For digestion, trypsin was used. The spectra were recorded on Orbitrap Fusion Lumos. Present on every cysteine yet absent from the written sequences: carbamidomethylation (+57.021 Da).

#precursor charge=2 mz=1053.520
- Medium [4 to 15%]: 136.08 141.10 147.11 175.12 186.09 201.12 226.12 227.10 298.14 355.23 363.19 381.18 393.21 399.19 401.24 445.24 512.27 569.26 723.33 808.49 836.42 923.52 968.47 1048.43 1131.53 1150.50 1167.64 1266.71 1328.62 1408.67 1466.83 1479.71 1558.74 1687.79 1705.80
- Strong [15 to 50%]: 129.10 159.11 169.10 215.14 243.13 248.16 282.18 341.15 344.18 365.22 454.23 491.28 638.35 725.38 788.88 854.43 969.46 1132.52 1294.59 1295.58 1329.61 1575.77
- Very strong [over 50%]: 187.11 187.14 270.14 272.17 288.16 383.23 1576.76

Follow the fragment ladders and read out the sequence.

Converting the precursor at m/z 1053.520 (2+) to neutral mass gives 2105.025 Da.

y series, reading in from the C-terminus, initial value water plus a proton (19.018):
y1 147.11: +128.09 = K
y2 248.16: +101.05 = T
y3 363.19: +115.03 = D
y4 491.28: +128.09 = K
y5 638.35: +147.07 = F
y6 725.38: +87.03 = S
y7 854.43: +129.05 = a mass that would fit E
y8 969.46: +115.03 = D
y9 1132.52: +163.06 = Y
y10 1295.58: +163.06 = Y
y11 1408.67: +113.09 = L/I
y12 1479.71: +71.04 = A
y13 1576.76: +97.05 = P
y14 1705.80: +129.04 = E
From the last y ion to the intact peptide (MH+): 400.23 = a gap (residues unknown)

We read the b series from the N-terminus, starting from a proton (1.007):
b2 187.11: +186.10 = possibly S + V (order not shown)
b3 288.16: +101.05 = T
b4 401.24: +113.08 = L/I

Together the steps give [186.10 Da]TLEPALYYD[129.05 Da]SFKDTK, with each open stretch written as its mass. L is written for L/I.

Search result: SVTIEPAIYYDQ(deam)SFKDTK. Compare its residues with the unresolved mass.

186.10 Da is SV, whose residues add up to 186.100.
129.05 Da is Q(deam), whose residues add up to 129.043.
Total: 2105.020 Da calculated, 2105.025 Da from the precursor.

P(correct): 99%
Peak identities:
y1 +K 147.11
y2 +T 248.16
y3 +D 363.19
y4 +K 491.28
y5 +F 638.35
y6 +S 725.38
y7 +Q(deam) 854.43
y8 +D 969.46
y9 +Y 1132.52
y10 +Y 1295.58
y11 +I 1408.67
y12 +A 1479.71
y13 +P 1576.76
y13(2+) 788.88
y14 +E 1705.80
b2 +SV 187.11
b3 +T 288.16
b4 +I 401.24
y1-H2O 129.10
y7-H2O 836.42
y13-H2O 1558.74
y14-H2O 1687.79
b2-H2O 169.10
b3-H2O 270.14
b4-H2O 383.23
b5-H2O 512.27
a2 159.11
TI-CO internal 187.14
VT internal 201.12
TI internal 215.14
EP internal 227.10
IE internal 243.13
PAI internal 282.18
EPA internal 298.14
TIE internal 344.18
PAIY internal 445.24
PAIYYD internal 723.33
imm Y 136.08